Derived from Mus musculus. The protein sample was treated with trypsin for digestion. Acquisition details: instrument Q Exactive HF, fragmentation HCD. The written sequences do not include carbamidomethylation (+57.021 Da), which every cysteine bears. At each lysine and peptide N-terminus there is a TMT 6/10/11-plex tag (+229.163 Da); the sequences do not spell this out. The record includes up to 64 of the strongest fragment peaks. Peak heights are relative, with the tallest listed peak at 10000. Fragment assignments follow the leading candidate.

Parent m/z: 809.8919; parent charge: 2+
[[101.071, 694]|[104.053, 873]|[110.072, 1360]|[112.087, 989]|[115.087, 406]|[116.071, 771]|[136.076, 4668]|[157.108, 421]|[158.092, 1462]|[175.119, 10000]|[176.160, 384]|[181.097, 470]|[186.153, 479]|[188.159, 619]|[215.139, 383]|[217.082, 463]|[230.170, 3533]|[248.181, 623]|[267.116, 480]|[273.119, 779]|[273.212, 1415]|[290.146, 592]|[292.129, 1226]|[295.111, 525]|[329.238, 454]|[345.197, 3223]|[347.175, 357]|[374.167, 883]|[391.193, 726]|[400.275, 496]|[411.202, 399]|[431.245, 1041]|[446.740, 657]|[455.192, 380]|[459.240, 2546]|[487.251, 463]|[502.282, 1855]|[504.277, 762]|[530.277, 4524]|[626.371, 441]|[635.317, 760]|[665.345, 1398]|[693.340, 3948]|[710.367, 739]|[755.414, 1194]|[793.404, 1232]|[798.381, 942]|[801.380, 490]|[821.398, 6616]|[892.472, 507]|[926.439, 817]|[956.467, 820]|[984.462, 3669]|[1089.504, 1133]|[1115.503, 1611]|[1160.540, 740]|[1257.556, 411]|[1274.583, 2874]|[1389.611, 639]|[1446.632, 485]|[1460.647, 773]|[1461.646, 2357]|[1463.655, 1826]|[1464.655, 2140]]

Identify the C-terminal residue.
Arginine (R)

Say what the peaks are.
175.119  y1
290.146  y2
391.193  y3
504.277  y4
635.317  y5
798.381  y6
926.439  y7
1089.504  y8
1160.540  y9
1274.583  y10
345.197  b1
459.240  b2
530.277  b3
693.340  b4
821.398  b5
984.462  b6
1115.503  b7
157.108  y1-18
158.092  y1-17
273.119  y2-17
374.167  y3-17
487.251  y4-17
1257.556  y10-17
431.245  a2
502.282  a3
665.345  a4
793.404  a5
956.467  a6
801.380  precursor-17^2
215.139  int. LT
217.082  int. TD
267.116  int. YM-28
292.129  int. YQ
295.111  int. YM
455.192  int. YQY
101.071  Q immonium
104.053  M immonium
112.087  R-17 immonium
136.076  Y immonium
230.170  tag ion

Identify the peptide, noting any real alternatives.
DNAYQYMLTDR - 99%

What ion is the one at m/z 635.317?
For m/z 635.317, the assignment is y5: the last 5 residues (MLTDR), charge 1+.